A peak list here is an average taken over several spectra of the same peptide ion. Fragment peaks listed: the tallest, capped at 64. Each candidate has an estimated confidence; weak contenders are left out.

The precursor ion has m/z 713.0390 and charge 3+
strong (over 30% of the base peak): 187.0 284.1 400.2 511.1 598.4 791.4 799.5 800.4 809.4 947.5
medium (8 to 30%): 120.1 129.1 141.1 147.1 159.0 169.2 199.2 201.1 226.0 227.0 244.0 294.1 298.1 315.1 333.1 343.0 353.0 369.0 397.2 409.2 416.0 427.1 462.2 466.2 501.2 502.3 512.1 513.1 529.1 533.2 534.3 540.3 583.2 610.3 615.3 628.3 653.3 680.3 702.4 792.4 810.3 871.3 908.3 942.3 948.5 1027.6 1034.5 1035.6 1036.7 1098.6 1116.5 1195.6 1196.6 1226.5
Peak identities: 147.1 -> y1 +K, 502.3 -> y4 +LEL, 615.3 -> y5 +L, 702.4 -> y6 +S, 799.5 -> y7 +P, 400.2 -> y7++, 1027.6 -> y9 +DI, 1098.6 -> y10 +A, 1195.6 -> y11 +P, 598.4 -> y11++, 187.0 -> b2 +EG, 529.1 -> b5 +DNI, 628.3 -> b6 +V, 871.3 -> b8 +QD, 942.3 -> b9 +A, 129.1 -> y1-H2O, 284.1 -> b3-H2O, 610.3 -> b6-H2O, 809.4 -> b16-H2O++, 159.0 -> a2, 501.2 -> a5, 511.1 -> b10-H2O++ or b5-H2O, 800.4 -> y7 iso1, 1196.6 -> y11 iso1
Rank 1: EGDNIVQDAPADIPSLLELK
Est. probability: 99%
Mods: none; Monoisotopic mass: 2136.0950 Da; Matched intensity: 48%; Cleavages seen: 12 of 19; Residues whose order the peaks leave open: E1-G2, D3-I5, Q7-D8, D12-I13, L17-L19

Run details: Origin (species): Zea mays. Peptide fragmentation: HCD. Fragment masses are of low resolution, good to about 0.5 m/z.